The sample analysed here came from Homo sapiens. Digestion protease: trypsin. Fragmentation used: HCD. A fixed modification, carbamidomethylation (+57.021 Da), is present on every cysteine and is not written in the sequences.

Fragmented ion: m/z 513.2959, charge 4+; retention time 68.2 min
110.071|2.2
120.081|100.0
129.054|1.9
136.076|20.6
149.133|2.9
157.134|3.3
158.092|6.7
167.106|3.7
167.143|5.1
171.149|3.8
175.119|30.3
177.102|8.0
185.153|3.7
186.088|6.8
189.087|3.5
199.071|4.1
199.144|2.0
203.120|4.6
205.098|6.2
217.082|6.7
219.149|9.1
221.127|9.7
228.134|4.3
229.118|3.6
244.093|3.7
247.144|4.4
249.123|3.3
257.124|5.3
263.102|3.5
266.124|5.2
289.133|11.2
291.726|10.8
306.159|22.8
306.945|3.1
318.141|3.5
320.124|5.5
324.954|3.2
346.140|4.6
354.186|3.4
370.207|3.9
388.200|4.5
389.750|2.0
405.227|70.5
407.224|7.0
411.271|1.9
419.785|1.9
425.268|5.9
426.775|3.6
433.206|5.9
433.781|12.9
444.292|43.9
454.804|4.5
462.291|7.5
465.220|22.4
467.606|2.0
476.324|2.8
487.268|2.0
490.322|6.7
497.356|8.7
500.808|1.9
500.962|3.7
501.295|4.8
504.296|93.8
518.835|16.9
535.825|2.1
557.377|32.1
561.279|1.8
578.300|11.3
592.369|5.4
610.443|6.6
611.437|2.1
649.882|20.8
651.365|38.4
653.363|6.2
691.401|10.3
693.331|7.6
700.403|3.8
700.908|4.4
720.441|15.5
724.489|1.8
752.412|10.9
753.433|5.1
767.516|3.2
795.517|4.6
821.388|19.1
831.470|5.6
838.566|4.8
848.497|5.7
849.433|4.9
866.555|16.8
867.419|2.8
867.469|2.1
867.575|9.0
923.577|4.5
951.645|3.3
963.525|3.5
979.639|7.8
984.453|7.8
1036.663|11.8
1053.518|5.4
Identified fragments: 175.119 is y1 +R, 306.159 is y2 +M, 405.227 is y3 +V, 203.120 is y3²⁺, 504.296 is y4 +V, 651.365 is y5 +F, 752.412 is y6 +T, 497.356 is b4, 610.443 is b5 +I, 724.489 is b6 +N, 795.517 is b7 +A, 866.555 is b8 +A, 433.781 is b8²⁺, 979.639 is b9 +L, 490.322 is b9²⁺, 1036.663 is b10 +G, 518.835 is b10²⁺, 592.369 is b11²⁺ +F, 649.882 is b12²⁺ +D, 700.403 is b13²⁺ +T, 158.092 is y1-NH3, 289.133 is y2-NH3, 388.200 is y3-NH3, 487.268 is y4-NH3, 849.433 is y7-H2O, 1053.518 is y9-H2O, 389.750 is b7-NH3²⁺, 425.268 is b8-NH3²⁺, 691.401 is b13-H2O²⁺, 838.566 is a8, 951.645 is a9, 171.149 is int(VV-CO), 177.102 is int(GF-CO), 186.088 is int(NA), 189.087 is int(DT-CO), 199.071 is int(DT-H2O), 199.144 is int(VV), 205.098 is int(GF), 217.082 is int(DT), 219.149 is int(FV-CO), 221.127 is int(TF-CO), 228.134 is int(IN), 247.144 is int(FV), 249.123 is int(TF), 257.124 is int(NAA), 263.102 is int(FD), 320.124 is int(GFD), 370.207 is int(INAA), 433.206 is int(LGFD), 120.081 is imm F, 700.908 is b13²⁺ isotope
Candidate: RKLVINAALGFDTFVVMR
Confidence in the match: high
Calculated monoisotopic mass: 2049.1557 Da
Precursor mass error: -0.6 ppm
Intensity explained: 66%
Bond coverage: 14 of 17
Protein match: Ubiquitin-like modifier-activating enzyme ATG7 (ATG7, O95352)
Position in protein: 492-509
Organism: Homo sapiens
Precursor neutral mass: 2049.154 Da
Residues the ladder does not order: R1-V4